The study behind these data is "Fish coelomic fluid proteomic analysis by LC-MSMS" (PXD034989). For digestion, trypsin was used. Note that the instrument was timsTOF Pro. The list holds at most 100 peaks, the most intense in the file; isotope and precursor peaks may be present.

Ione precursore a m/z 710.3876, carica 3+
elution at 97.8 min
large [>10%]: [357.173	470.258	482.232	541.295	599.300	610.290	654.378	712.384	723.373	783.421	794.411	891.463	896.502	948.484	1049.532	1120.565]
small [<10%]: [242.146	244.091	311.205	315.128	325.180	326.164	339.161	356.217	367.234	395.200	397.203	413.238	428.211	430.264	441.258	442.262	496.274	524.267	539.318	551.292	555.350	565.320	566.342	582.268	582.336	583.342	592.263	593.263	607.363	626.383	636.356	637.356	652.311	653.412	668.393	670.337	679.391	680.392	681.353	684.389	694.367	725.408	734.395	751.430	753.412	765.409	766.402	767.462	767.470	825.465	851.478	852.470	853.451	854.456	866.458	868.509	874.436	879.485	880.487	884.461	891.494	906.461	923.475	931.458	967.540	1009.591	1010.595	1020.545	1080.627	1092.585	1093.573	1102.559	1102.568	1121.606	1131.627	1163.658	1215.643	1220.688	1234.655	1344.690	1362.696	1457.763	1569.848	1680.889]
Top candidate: AIIDQIIELATGPAIQSYGR (99%)
Modifications: none
Matched intensity: 70%
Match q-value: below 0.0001
Neutral mass: 2128.141 Da
Order not shown by the fragments: A1-D4, Y18-R20
Annotated peaks:
m/z 891.463: y8
m/z 610.290: y5
m/z 948.484: y9
m/z 723.373: y6
m/z 1049.532: y10
m/z 896.502: b8
m/z 654.378: b6
m/z 794.411: y7
m/z 541.295: b5
m/z 1120.565: y11
m/z 357.173: internal-IDQ
m/z 482.232: y4
m/z 470.258: internal-IIDQ
m/z 767.462: b7
m/z 1215.643: y12-H2O
m/z 524.267: b5-NH3
m/z 626.383: a6
m/z 1009.591: b9
m/z 1080.627: b10
m/z 874.436: y8-NH3
m/z 879.485: b8-NH3
m/z 1362.696: y13
m/z 356.217: internal-IIE
m/z 1344.690: y13-H2O
m/z 1010.595: b9 13C
m/z 244.091: internal-DQ
m/z 395.200: y3
m/z 880.487: b8-NH3 13C
m/z 1163.658: b11-H2O
m/z 1457.763: y14-H2O
m/z 931.458: y9-NH3
m/z 868.509: a8
m/z 1102.568: y11-H2O
m/z 413.238: b4
m/z 1020.545: y19-H2O++
m/z 1220.688: b12-H2O